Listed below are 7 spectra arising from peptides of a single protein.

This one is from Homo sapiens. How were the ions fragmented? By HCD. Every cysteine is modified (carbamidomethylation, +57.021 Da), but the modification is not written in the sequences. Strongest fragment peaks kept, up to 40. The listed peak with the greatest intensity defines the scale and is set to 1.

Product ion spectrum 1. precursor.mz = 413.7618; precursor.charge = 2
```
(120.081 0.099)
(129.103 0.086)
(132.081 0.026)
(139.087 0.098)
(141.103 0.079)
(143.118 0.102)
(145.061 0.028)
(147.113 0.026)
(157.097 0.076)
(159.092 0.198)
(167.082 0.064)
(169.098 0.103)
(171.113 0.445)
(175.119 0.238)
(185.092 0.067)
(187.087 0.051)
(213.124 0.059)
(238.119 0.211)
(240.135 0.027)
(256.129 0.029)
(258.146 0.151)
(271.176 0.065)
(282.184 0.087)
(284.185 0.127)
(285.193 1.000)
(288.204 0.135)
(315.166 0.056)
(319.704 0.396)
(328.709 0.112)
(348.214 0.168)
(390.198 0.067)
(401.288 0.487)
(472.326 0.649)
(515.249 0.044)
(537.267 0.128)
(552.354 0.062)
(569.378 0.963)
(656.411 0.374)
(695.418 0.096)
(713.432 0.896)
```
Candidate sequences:
1) LGSPALIR | near certain
Assignments: 141.103 int(PA-CO) | 143.118 a(2) | 145.061 int(GS) | 157.097 int(SP-CO) | 167.082 int(SP-H2O) | 169.098 int(PA) | 171.113 b(2) | 175.119 y(1) | 185.092 int(SP) | 238.119 int(SPA-H2O) | 240.135 b(3)-H2O | 256.129 int(SPA) | 258.146 b(3) | 271.176 y(2)-NH3 | 282.184 int(PAL) | 285.193 y(5)++ | 288.204 y(2) | 319.704 y(6)-H2O++ | 328.709 y(6)++ | 348.214 y(7)-H2O++ | 401.288 y(3) | 472.326 y(4) | 552.354 y(5)-NH3 | 569.378 y(5) | 656.411 y(6) | 695.418 y(7)-H2O | 713.432 y(7)

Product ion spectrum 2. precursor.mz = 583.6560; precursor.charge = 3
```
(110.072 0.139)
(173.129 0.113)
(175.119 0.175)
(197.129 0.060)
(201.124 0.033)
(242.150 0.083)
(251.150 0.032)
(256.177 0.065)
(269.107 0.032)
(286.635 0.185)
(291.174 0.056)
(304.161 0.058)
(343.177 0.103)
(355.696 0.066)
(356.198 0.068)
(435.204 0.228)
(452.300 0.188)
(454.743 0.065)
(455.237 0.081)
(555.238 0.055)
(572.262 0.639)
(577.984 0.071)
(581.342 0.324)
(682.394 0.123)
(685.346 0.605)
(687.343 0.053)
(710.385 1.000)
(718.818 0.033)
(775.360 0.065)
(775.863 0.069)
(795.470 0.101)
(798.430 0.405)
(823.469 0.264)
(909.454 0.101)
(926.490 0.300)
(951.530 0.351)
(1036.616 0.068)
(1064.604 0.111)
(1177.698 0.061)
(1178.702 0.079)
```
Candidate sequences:
1) RVPVEEIQIIHMER | near certain
Assignments: 110.072 imm. H | 175.119 y(1) | 197.129 int(VP) | 242.150 int(IQ) | 251.150 int(IH) | 256.177 b(2) | 269.107 int(HM) | 286.635 y(4)++ | 291.174 b(5)++ | 304.161 y(2) | 343.177 y(5)++ | 355.696 b(6)++ | 435.204 y(3) | 452.300 b(4) | 454.743 y(7)-H2O++ | 455.237 y(7)-NH3++ | 555.238 y(4)-NH3 | 572.262 y(4) | 577.984 p-NH3+++ | 581.342 b(5) | 682.394 a(6) | 685.346 y(5) | 710.385 b(6) | 795.470 a(7) | 798.430 y(6) | 823.469 b(7) | 909.454 y(7)-NH3 | 926.490 y(7) | 951.530 b(8) | 1036.616 a(9) | 1064.604 b(9) | 1177.698 b(10) | 1178.702 b(10) 13C

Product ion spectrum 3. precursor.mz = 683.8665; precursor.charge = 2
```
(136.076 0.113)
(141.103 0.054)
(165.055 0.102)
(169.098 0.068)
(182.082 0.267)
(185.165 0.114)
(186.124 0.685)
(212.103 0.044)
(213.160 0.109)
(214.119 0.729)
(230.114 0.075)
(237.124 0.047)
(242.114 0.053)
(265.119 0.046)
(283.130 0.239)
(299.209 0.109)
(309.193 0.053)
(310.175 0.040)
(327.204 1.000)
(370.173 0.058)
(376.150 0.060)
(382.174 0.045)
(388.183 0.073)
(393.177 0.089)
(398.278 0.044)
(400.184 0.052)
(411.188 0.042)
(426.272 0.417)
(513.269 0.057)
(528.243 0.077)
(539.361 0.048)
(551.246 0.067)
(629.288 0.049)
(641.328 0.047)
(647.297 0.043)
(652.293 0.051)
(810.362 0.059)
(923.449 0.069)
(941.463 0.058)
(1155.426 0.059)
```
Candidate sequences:
1) NVLVIGTTGTQTY | near certain
Assignments: 136.076 imm. Y | 182.082 y(1) | 185.165 int(VL-CO) | 186.124 a(2) | 212.103 int(TQ-H2O) | 213.160 int(VL) | 214.119 b(2) | 230.114 int(TQ) | 265.119 y(2)-H2O | 283.130 y(2) | 299.209 a(3) | 309.193 b(3)-H2O | 310.175 b(3)-NH3 | 327.204 b(3) | 388.183 int(TGTQ) | 393.177 y(3)-H2O | 398.278 a(4) | 411.188 y(3) | 426.272 b(4) | 539.361 b(5) | 551.246 y(5)-H2O | 652.293 y(6)-H2O | 810.362 y(8)-H2O | 923.449 y(9)-H2O | 941.463 y(9)

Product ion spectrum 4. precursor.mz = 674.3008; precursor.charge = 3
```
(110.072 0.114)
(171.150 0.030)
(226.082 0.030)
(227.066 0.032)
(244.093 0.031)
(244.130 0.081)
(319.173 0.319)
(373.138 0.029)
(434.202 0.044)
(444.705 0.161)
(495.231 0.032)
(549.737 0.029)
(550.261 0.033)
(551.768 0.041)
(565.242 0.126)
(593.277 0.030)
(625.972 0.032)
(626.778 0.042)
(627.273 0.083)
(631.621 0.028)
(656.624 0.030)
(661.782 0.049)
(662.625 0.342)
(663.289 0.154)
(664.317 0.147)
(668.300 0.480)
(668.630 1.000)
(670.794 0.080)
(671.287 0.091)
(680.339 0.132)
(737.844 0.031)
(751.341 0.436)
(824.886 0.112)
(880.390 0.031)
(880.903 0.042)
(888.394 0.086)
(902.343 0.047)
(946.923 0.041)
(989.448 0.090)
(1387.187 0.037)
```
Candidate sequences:
1) QDESSDKEITHSVMDSGR | near certain
Assignments: 110.072 imm. H | 226.082 b(2)-H2O | 227.066 b(2)-NH3 | 244.093 b(2) | 244.130 int(DK) | 319.173 y(3) | 373.138 b(3) | 434.202 y(4) | 444.705 y(8)++ | 495.231 y(9)++ | 550.261 y(15)+++ | 551.768 y(10)++ | 565.242 y(5) | 593.277 y(16)+++ | 626.778 b(11)-H2O++ | 627.273 b(11)-NH3++ | 631.621 y(17)+++ | 664.317 y(6) | 668.300 p-H2O+++ | 668.630 p-NH3+++ | 670.794 b(12)-NH3++ | 680.339 y(12)++ | 737.844 y(13)++ | 751.341 y(7) | 824.886 y(15)++ | 880.390 y(16)-H2O++ | 880.903 y(16)-NH3++ | 888.394 y(8) | 902.343 b(8)-NH3 | 946.923 y(17)++ | 989.448 y(9)

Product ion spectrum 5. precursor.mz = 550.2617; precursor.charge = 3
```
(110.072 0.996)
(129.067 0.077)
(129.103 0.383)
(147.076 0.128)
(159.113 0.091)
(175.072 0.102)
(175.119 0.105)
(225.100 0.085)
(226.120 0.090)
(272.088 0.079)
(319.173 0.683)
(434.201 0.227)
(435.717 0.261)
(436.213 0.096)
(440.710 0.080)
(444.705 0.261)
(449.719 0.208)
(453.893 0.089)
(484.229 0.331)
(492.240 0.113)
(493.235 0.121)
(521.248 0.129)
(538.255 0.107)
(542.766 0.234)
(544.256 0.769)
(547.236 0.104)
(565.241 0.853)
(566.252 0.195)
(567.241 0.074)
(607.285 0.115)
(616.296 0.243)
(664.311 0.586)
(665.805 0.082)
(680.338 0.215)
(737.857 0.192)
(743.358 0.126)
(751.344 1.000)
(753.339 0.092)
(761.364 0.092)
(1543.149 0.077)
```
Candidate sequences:
1) SSDKEITHSVMDSGR | near certain
Assignments: 110.072 imm. H | 147.076 a(2) | 175.072 b(2) | 175.119 y(1) | 225.100 int(HS) | 272.088 b(3)-H2O | 319.173 y(3) | 434.201 y(4) | 440.710 b(8)-H2O++ | 444.705 y(8)++ | 449.719 b(8)++ | 453.893 y(12)+++ | 484.229 b(9)-H2O++ | 492.240 y(13)+++ | 493.235 b(9)++ | 521.248 y(14)+++ | 542.766 b(10)++ | 544.256 p-H2O+++ | 547.236 b(5) | 565.241 y(5) | 607.285 y(11)-H2O++ | 616.296 y(11)++ | 664.311 y(6) | 665.805 b(12)++ | 680.338 y(12)++ | 737.857 y(13)++ | 743.358 b(7)-H2O | 751.344 y(7) | 761.364 b(7)

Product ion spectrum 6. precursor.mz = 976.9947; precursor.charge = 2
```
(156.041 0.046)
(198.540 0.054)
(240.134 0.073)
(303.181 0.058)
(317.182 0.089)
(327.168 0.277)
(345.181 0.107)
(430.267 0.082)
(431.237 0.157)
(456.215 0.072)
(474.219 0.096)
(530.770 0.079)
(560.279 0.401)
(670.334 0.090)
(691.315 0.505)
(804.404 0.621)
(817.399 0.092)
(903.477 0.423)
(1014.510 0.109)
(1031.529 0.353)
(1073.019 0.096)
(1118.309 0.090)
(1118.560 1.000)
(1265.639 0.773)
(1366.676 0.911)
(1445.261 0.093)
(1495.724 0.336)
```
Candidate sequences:
1) LSGSLETFSQVLMEQQR | near certain
Assignments: 240.134 b(3)-H2O | 303.181 y(2) | 317.182 a(4) | 327.168 b(4)-H2O | 345.181 b(4) | 431.237 y(3) | 560.279 y(4) | 670.334 b(7)-H2O | 691.315 y(5) | 804.404 y(6) | 817.399 b(8)-H2O | 903.477 y(7) | 1014.510 y(8)-NH3 | 1031.529 y(8) | 1118.560 y(9) | 1265.639 y(10) | 1366.676 y(11) | 1495.724 y(12)

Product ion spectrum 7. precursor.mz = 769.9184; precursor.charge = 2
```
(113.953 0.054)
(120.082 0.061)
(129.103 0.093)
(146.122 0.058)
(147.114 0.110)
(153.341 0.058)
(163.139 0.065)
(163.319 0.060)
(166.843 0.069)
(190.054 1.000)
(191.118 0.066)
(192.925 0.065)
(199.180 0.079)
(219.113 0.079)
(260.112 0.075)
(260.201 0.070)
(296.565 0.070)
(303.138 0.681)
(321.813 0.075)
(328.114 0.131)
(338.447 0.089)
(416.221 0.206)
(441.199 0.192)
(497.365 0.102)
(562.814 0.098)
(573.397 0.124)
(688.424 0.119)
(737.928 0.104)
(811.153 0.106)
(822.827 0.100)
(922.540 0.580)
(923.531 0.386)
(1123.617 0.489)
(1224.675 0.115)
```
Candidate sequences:
1) (ac)-M(ox)LLSNPHDLSLLK | near certain
Assignments: 129.103 y(1)-H2O | 147.114 y(1) | 190.054 b(1) | 260.201 y(2) | 303.138 b(2) | 416.221 b(3) | 573.397 y(5) | 688.424 y(6) | 922.540 y(8) | 1123.617 y(10)

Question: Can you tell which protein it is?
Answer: Protein DDI1 homolog 1 (DDI1, Q8WTU0).

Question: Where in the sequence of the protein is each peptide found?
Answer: RVPVEEIQIIHMER (39-52), LGSPALIR (140-147), MLLSNPHDLSLLK (149-161), LSGSLETFSQVLMEQQR (172-188), NVLVIGTTGTQTY (347-359), QDESSDKEITHSVMDSGR (376-393), SSDKEITHSVMDSGR (379-393).

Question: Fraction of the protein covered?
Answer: 83 of 396 residues (21%).